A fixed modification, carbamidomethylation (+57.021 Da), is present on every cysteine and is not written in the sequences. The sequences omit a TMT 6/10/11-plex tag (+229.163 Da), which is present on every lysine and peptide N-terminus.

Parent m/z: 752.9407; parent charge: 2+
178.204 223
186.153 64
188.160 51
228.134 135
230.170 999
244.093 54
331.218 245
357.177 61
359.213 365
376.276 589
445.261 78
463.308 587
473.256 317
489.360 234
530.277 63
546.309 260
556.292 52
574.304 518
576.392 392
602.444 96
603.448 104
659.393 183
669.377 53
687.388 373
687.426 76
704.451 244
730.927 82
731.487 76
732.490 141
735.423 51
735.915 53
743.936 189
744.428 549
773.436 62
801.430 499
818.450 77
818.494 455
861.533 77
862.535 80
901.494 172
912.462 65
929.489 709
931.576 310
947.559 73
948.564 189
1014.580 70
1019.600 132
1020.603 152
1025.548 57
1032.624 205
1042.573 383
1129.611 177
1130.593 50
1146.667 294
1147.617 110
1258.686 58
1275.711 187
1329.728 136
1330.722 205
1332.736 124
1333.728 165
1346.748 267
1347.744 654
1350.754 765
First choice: ENTLNQLSK, very high
Precursor error: +0.4 ppm
Share of listed intensity explained: 67%
Bonds covered: 8 of 8
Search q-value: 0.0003
From protein: Ras GTPase-activating-like protein IQGAP2 (Iqgap2, Q3UQ44)
Protein positions: 1267-1275
Order taken from the database: none
Fragment annotation:
int. LN	228.134
tag ion	230.170
a1+	331.218
b1+	359.213
y1+	376.276
a2+	445.261
y2+	463.308
b2+	473.256
a3+	546.309
b3-H2O+	556.292
b3+	574.304
y3+	576.392
a4+	659.393
b4-H2O+	669.377
b4+	687.388
y4-NH3+	687.426
y4+	704.451
precursor-H2O++	743.936
precursor-NH3++	744.428
a5+	773.436
b5+	801.430
y5+	818.494
a6+	901.494
b6-NH3+	912.462
b6+	929.489
y6+	931.576
a7+	1014.580
b7-NH3+	1025.548
y7+	1032.624
b7+	1042.573
b8+	1129.611
y8+	1146.667

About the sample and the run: The sample was sourced from Mus musculus. Sample details: run type: fraction series; material: liver; genotype: Hlcs floxed; time: 24 h fasted; tmt mix: eGFP-injected control and iCre-injected Hlcs liver knockout; fraction: 3. For digestion, trypsin was used. The instrument was Orbitrap Fusion Lumos, and the fragmentation method was HCD.